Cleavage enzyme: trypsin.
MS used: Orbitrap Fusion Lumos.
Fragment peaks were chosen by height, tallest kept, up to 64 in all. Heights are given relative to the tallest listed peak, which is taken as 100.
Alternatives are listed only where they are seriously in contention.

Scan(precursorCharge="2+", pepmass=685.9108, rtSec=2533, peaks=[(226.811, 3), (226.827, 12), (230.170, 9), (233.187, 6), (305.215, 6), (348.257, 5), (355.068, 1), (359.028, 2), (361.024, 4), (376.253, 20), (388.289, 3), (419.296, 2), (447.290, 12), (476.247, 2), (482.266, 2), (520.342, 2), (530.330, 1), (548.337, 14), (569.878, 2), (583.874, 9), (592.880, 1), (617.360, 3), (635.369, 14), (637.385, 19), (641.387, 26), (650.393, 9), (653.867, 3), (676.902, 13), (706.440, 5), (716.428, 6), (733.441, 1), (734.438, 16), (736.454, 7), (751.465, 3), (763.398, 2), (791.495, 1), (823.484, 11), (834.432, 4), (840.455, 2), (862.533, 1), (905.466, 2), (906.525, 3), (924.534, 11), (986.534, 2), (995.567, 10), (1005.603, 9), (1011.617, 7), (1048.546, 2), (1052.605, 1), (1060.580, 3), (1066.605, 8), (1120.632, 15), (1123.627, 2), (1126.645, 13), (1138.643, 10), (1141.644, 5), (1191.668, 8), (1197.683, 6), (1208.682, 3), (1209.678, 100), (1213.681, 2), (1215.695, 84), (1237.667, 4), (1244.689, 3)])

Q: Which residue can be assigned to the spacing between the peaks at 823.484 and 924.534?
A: Between the peaks lies a gap of 101.050, matching threonine (T), for which the residue mass is 101.048.

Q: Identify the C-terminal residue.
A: Alanine [A].

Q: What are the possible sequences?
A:
#1 [+304.2071]-AATSVK[+304.2071]DA (99%)

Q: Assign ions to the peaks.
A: [(637.385, "y3"), (736.454, "y4"), (823.484, "y5"), (924.534, "y6"), (995.567, "y7"), (376.253, "b1"), (447.290, "b2"), (548.337, "b3"), (635.369, "b4"), (734.438, "b5"), (583.874, "b6++"), (641.387, "b7++"), (906.525, "y6-H2O"), (530.330, "b3-H2O"), (617.360, "b4-H2O"), (716.428, "b5-H2O"), (348.257, "a1"), (419.296, "a2"), (520.342, "a3"), (706.440, "a5"), (676.902, "p-H2O++"), (305.215, "cleaved tag")]

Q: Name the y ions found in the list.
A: y3, y4, y5, y6 and y7.

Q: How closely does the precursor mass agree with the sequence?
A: Theoretical m/z 685.9104; mass error +0.6 ppm.

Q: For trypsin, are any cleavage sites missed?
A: Total missed: 1 (after K6).